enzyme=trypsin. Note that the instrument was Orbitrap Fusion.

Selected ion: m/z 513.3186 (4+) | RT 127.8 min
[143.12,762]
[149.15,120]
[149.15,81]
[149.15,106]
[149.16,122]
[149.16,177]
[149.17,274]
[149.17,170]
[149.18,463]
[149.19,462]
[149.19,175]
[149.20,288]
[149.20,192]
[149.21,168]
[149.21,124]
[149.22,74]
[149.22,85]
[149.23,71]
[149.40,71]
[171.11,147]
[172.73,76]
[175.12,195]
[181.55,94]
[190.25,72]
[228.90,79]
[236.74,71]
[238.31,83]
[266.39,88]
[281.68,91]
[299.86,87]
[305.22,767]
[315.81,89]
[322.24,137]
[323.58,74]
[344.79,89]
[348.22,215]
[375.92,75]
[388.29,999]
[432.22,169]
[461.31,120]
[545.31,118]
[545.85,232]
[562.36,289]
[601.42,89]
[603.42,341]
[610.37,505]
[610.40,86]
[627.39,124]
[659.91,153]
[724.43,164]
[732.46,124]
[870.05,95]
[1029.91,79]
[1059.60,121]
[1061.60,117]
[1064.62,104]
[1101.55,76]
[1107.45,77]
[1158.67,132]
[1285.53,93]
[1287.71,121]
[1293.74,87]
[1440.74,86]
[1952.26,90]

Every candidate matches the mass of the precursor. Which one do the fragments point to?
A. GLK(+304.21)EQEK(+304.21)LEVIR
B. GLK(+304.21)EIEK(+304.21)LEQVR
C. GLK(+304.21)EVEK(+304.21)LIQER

Selected: C, GLK(+304.21)EVEK(+304.21)LIQER. The number of matched b and y ions is 7 for A, 7 for B and 11 for C.

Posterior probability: 99%
Annotation: y1 (175.12) | y3 (432.22) | y4 (545.31) | y6 2+ (545.85) | y7 2+ (610.37) | y8 2+ (659.91) | y9 2+ (724.43) | y10 3+ (627.39) | b2 (171.11) | b3 (603.42) | b4 (732.46) | a2 (143.12) | cleaved tag (305.22)